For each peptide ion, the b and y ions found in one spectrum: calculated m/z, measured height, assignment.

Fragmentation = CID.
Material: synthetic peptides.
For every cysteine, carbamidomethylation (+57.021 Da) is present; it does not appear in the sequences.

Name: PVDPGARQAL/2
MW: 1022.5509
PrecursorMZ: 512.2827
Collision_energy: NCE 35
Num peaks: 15
197.128 15 b2+
312.155 71 b3+
356.709 6 y7++
411.217 3 b8++
414.222 12 y8++
446.735 23 b9++
466.230 1 b5+
487.299 2 y4+
537.267 1 b6+
558.336 2 y5+
615.357 3 y6+
693.368 2 b7+
712.410 100 y7+
827.437 53 y8+
926.505 3 y9+

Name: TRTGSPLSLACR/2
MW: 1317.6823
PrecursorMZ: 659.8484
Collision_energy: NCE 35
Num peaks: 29
258.156 17 b2+
300.659 7 b6++
335.150 7 y2+
357.201 14 b7++
359.204 10 b3+
400.717 7 b8++
406.187 17 y3+
408.723 7 y7++
416.225 10 b4+
452.239 7 y8++
480.750 7 y9++
492.777 7 b10++
503.257 24 b5+
519.271 31 y4+
531.274 10 y10++
572.793 14 b11++
600.310 21 b6+
606.303 41 y5+
609.325 21 y11++
713.394 28 b7+
719.387 14 y6+
800.426 24 b8+
816.440 90 y7+
903.472 21 y8+
913.510 31 b9+
960.493 48 y9+
984.547 45 b10+
1061.541 100 y10+
1144.578 38 b11+

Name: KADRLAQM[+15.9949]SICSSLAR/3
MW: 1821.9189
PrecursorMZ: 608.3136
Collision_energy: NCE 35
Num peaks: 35
175.119 1 y1+
246.156 3 y2+
315.166 2 b3+
328.198 2 b6++
347.171 7 y6++
359.240 3 y3+
392.227 4 b7++
403.713 2 y7++
446.272 10 y4+
447.229 2 y8++
465.745 12 b8++
471.267 2 b4+
509.261 13 b9++
520.747 5 y9++
533.304 32 y5+
565.803 46 b10++
584.352 6 b5+
645.818 5 b11++
655.389 7 b6+
676.837 4 y12++
689.334 2 b12++
693.335 100 y6+
732.850 3 b13++
754.887 12 y13++
783.447 7 b7+
789.392 2 b14++
806.419 14 y7+
812.401 17 y14++
824.911 5 b15++
847.919 76 y15++
893.451 14 y8+
930.483 2 b8+
1017.515 2 b9+
1040.486 4 y9+
1130.599 3 b10+

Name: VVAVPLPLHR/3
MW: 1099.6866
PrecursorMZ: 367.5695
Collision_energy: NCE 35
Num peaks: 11
199.144 22 b2+
261.661 16 y4++
270.181 4 b3+
312.178 1 y2+
416.264 7 y7++
451.782 100 y8++
466.302 4 b5+
501.316 8 y9++
522.315 33 y4+
579.386 2 b6+
732.452 5 y6+

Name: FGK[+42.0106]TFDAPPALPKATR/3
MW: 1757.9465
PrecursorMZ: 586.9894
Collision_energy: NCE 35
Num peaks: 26
286.679 3 y5++
343.221 2 y6++
347.204 2 y3+
375.203 58 b3+
427.266 4 y8++
453.721 2 b8++
476.250 100 b4+
502.248 4 b9++
511.311 97 y10++
537.766 7 b10++
568.825 43 y11++
572.352 17 y5+
623.319 8 b5+
642.359 48 y12++
642.835 53 b12++
685.436 3 y6+
692.883 76 y13++
738.346 14 b6+
742.401 1 b14++
756.473 3 y7+
777.936 7 y14++
806.446 12 y15++
809.383 7 b7+
853.525 14 y8+
950.578 6 y9+
1074.526 1 b10+

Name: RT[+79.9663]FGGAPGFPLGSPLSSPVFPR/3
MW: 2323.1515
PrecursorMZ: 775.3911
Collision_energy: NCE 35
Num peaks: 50
243.099 2 b3++
272.172 9 y2+
308.184 2 y5++
338.122 2 b2+
412.676 2 b8++
419.240 7 y3+
451.758 1 y8++
485.191 4 b3+
486.210 12 b9++
500.285 36 y9++
518.309 2 y4+
534.737 16 b10++
542.212 12 b4+
543.801 13 y10++
572.311 10 y11++
591.279 11 b11++
599.234 3 b5+
615.361 44 y5+
619.790 11 b12++
628.854 2 y12++
663.306 68 b13++
670.271 51 b6+
677.380 100 y13++
702.393 32 y6+
711.832 6 b14++
750.914 7 y14++
767.324 4 b7+
789.425 28 y7+
811.890 8 b16++
824.345 9 b8+
827.951 37 y16++
855.406 13 b17++
863.470 1 y17++
891.981 3 y18++
902.509 11 y8+
903.932 6 b18++
920.491 1 y19++
953.467 17 b19++
971.414 63 b9+
994.025 1 y20++
999.562 68 y9+
1027.001 26 b20++
1068.466 3 b10+
1086.594 10 y10+
1143.616 16 y11+
1181.550 9 b11+
1238.572 5 b12+
1256.700 2 y12+
1325.604 7 b13+
1353.753 8 y13+

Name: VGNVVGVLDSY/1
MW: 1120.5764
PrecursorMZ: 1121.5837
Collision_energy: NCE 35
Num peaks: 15
370.208 2 b4+
384.140 1 y3+
469.277 5 b5+
497.224 3 y4+
526.298 5 b6+
596.293 3 y5+
625.367 10 b7+
653.314 18 y6+
738.451 19 b8+
752.383 19 y7+
851.451 8 y8+
853.478 27 b9+
940.510 100 b10+
965.494 2 y9+
1022.515 1 y10+